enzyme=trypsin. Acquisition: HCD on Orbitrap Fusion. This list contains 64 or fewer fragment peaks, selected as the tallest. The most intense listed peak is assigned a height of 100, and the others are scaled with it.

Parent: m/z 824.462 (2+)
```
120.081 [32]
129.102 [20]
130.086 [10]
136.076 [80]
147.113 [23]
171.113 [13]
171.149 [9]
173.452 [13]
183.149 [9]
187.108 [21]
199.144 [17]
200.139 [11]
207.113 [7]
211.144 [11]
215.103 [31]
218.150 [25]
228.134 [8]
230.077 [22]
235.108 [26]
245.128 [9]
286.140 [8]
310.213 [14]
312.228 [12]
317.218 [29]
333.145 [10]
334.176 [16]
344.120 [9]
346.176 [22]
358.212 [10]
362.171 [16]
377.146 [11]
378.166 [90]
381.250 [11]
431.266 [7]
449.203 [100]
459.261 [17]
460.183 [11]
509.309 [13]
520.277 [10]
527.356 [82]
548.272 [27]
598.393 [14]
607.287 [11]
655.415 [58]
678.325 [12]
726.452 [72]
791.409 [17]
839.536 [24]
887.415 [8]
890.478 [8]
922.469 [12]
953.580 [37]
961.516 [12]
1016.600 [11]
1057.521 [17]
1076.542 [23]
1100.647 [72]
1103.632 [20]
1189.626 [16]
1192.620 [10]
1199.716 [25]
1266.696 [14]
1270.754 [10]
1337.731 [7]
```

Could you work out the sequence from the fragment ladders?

Precursor: m/z 824.462; charge: 2+; neutral mass: 1646.909 Da.

y ladder (C-terminus first), start = water + proton (19.018):
y1 147.113: +128.095 = K
y2 218.150: +71.037 = A
y3 317.218: +99.068 = V
y5 527.356: +210.138 = a gap (could be L/I + P, in either order)
y6 598.393: +71.037 = A
y7 655.415: +57.022 = G
y8 726.452: +71.037 = A
y9 839.536: +113.084 = L/I
y10 953.580: +114.044 = N
y11 1100.647: +147.067 = F
y12 1199.716: +99.069 = V
y13 1270.754: +71.038 = A
MH+ minus the last y ion: 377.16 = a gap, left open

The b ladder begins at 1.007 (a proton) and is read from the N-terminus:
b2 215.103: +214.096 = a gap (could be D + V, in either order)
b3 378.166: +163.063 = Y
b4 449.203: +71.037 = A
b5 548.272: +99.069 = V
b? 922.469: +374.197 = a gap, left open

These singly charged ions give only part of the sequence: [214.096 Da]YAVFNLAGA[210.138 Da]VAK. Read L as L or I.

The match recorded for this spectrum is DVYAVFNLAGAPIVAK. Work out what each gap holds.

DV accounts for the 214.096 gap (calc. 214.095).
PI accounts for the 210.138 gap (calc. 210.137).
Total: 1646.903 Da calculated, 1646.909 Da from the precursor.

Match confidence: 0.99
Marked peaks:
449.203	b4
378.166	b3
527.356	y5
136.076	immonium Y
726.452	y8
1100.647	y11
655.415	y7
953.580	y10
120.081	immonium F
215.103	b2
317.218	y3
548.272	b5
235.108	YA internal
1199.716	y12
218.150	y2
839.536	y9
147.113	y1
187.108	a2
129.102	y1-H2O
334.176	VYA internal
598.393	y6
310.213	PIV internal
171.113	AV internal
922.469	b8
211.144	PI internal
381.250	APIV internal
200.139	y2-H2O
520.277	a5
1270.754	y13
130.086	y1-NH3
183.149	PI-CO internal
228.134	NL internal
207.113	YA-CO internal